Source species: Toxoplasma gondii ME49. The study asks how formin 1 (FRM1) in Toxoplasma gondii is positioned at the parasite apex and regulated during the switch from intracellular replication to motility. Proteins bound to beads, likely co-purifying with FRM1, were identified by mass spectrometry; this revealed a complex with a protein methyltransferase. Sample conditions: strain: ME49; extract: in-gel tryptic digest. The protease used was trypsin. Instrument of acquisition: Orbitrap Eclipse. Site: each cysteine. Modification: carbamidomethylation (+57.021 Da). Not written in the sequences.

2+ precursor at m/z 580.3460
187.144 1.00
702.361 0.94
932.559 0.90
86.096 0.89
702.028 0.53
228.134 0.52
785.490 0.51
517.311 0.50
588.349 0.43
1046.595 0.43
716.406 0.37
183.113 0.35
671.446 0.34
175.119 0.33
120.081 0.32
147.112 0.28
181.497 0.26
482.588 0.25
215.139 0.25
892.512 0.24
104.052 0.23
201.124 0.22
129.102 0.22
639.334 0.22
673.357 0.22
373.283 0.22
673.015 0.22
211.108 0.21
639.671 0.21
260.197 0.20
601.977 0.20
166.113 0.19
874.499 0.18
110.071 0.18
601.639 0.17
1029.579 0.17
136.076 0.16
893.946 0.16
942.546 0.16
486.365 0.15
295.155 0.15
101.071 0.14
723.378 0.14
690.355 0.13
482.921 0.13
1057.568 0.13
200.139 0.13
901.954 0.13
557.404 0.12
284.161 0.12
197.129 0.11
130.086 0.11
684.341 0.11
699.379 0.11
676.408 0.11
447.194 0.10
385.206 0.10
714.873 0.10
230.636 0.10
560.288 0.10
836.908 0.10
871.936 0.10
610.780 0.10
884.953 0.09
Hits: {"LNFNNALLLK": "high, 99%"}
PTMs: none
Molecular formula: C54H90N14O14
Precursor mass error: +1.2 ppm
Explained intensity: 35%
Source protein: Uncharacterized protein (TGME49_217000, A0A125YLH8)
Protein positions: 624-633
Neutral mass: 1158.677 Da
Order not fixed by the main ion series: none
What each peak is:
Imm-L/I 86.096
Imm-F 120.081
y1-H2O 129.102
y1-NH3 130.086
y1 147.112
a2 200.139
b2-NH3 211.108
b2 228.134
y2 260.197
y3 373.283
y4 486.365
y5 557.404
y6 671.446
y7 785.490
y8 932.559
y9-NH3 1029.579
y9 1046.595